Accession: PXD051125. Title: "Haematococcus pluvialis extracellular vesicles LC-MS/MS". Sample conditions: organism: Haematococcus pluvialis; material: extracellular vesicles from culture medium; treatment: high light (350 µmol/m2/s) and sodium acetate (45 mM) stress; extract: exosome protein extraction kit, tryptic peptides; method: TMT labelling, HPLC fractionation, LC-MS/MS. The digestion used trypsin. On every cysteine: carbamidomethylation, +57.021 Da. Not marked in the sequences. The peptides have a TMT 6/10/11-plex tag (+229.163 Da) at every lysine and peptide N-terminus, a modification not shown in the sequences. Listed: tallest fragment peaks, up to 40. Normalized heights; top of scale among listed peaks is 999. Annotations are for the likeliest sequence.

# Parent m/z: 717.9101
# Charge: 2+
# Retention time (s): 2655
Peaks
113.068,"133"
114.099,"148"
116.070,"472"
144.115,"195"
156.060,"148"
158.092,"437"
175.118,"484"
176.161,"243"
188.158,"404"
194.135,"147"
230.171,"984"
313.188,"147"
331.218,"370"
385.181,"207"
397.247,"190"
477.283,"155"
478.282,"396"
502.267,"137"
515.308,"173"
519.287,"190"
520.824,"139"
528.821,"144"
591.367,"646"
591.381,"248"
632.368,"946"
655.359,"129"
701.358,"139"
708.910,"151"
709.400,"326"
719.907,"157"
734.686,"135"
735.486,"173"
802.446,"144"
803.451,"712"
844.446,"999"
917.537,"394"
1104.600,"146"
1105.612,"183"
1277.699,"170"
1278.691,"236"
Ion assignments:
m/z 158.092: y1-NH3
m/z 175.118: y1
m/z 230.171: cleaved tag
m/z 331.218: b1
m/z 478.282: b2
m/z 502.267: y5-NH3
m/z 519.287: y5
m/z 591.367: b3
m/z 632.368: y6
m/z 708.910: precursor-H2O++
m/z 709.400: precursor-NH3++
m/z 803.451: b5
m/z 844.446: y8
m/z 1104.600: y10
m/z 1105.612: y10 isotope
Likeliest peptide: TFIPDIVSASR, probability 99%
Error: -1.7 ppm
Cleavages seen: 6 of 10
Order not shown by the fragments: P4-D5, V7-S10